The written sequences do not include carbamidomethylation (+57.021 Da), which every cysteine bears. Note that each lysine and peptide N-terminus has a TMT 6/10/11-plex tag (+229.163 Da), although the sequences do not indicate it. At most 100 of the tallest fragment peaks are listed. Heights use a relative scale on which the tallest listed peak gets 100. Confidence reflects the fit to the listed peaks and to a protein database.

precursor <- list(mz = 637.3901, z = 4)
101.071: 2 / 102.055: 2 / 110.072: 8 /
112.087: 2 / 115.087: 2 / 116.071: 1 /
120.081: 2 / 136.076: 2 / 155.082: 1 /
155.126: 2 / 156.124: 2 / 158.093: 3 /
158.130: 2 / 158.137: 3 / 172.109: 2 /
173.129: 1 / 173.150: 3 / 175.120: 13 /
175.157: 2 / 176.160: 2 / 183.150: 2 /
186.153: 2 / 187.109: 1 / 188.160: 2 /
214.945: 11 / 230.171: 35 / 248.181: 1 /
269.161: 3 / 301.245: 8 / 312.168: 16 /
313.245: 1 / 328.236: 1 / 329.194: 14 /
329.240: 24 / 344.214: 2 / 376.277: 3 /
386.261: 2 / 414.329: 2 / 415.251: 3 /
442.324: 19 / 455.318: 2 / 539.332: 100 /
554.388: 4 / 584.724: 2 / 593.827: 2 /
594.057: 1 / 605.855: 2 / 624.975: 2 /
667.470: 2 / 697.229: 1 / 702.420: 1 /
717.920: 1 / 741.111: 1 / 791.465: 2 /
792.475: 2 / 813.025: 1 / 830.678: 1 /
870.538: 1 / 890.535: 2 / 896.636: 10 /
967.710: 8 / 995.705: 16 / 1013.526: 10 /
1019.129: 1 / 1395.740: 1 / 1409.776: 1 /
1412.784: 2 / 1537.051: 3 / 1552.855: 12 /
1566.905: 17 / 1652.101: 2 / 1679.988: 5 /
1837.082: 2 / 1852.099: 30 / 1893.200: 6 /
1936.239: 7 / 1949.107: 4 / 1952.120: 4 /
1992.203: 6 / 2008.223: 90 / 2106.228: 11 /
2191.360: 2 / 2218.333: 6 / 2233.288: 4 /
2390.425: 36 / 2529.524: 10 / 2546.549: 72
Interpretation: VIPKVPSKNQNDPLPGR - secure, 99%
Precursor error: +0.0 ppm
Backbone bonds with an ion: 9 of 16
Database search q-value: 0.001
Source protein: Cold shock domain-containing protein E1 (CSDE1, O75534)
Residues: 270-286
Observed mass: 2545.531 Da
Interpreted peaks: y1 +R (175.12); y3 +PG (329.19); y5 +PL (539.33); b1 +V (329.24); b2 +I (442.32); b4 +PK (896.64); b5 +V (995.71); b8 +PSK (1537.05); b11 +NQN (1893.20); b12 +D (2008.22); y1-NH3 (158.09); y3-NH3 (312.17); a1 (301.25); a2 (414.33); a5 (967.71); p (2546.55); internal PG (155.08); internal PK (455.32); internal PKV (554.39); internal IPKV (667.47); imm Q (101.07); imm R-NH3 (112.09); whole tag (230.17)

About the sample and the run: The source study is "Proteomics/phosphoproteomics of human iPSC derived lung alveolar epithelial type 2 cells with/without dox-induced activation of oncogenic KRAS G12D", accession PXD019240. Source organism: Homo sapiens. Sample conditions: strain: iPSC line with NKX2-1 GFP and SFTPC tdTomato reporters; material: iPSC-derived alveolar epithelial type 2 cells; genotype: doxycycline-inducible KRAS G12D in AAVS1; extract: whole proteome; tmt mix: doxycycline vs vehicle. The proteins underwent trypsin digestion. Data acquired on Q Exactive HF-X. Multiply charged fragments may be listed at their singly charged m/z, since the data were charge-deconvoluted.